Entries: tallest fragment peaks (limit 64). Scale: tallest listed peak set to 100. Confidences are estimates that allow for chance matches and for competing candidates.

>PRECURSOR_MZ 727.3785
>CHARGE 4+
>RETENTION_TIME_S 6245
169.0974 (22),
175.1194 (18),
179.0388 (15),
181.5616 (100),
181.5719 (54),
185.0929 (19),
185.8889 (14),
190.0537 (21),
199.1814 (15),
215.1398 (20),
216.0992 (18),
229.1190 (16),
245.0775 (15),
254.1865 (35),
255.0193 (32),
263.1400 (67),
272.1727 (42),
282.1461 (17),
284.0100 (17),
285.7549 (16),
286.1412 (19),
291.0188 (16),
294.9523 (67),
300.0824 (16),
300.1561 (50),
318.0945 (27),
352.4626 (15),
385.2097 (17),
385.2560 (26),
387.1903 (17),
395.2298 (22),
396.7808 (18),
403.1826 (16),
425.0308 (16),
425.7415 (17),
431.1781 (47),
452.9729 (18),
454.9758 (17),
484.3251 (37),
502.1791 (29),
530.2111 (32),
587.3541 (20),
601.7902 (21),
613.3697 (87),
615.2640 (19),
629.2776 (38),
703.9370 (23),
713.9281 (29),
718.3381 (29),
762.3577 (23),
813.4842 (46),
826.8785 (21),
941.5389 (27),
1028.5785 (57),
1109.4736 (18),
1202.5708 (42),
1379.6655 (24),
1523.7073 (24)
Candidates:
* EGILMAVDHLDDVDEILSQSLEVIPR (high)
PTMs: none; Chemical formula: C126H208N32O44S; Calculated monoisotopic mass: 2905.4743 Da; Share of listed intensity explained: 31%; Cleavages seen: 11 of 25; From protein: Acetyl-CoA carboxylase (ACC1, Q00955); Position in protein: 1174-1199; Species: Saccharomyces cerevisiae; Neutral mass: 2905.485 Da; Order taken from the database: E1-I3, L4-D14, S20-L21
Fragment matches:
- 175.1194: y1
- 272.1727: y2
- 385.2560: y3
- 484.3251: y4
- 613.3697: y5
- 813.4842: y7
- 941.5389: y8
- 1028.5785: y9
- 300.1561: b3
- 1523.7073: b14
- 762.3577: b14^2
- 826.8785: b15^2
- 282.1461: b3-H2O
- 395.2298: b4-H2O
- 286.1412: int AVD

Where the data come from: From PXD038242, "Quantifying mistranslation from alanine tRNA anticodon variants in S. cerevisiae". Species: Saccharomyces cerevisiae. Bead-beating lysis, reduction/alkylation, LysC digestion (or Sulfo-NHS acetylation plus trypsin for Lys variants), C18 stage-tip desalting; C18 nanoLC 95-min gradient, Orbitrap Eclipse data-dependent HCD MS/MS. Recorded for this sample: material: cells; medium: medium lacking leucine and uracil. Proteolysis: trypsin. Fragmentation was carried out by HCD, with Orbitrap Eclipse as the instrument.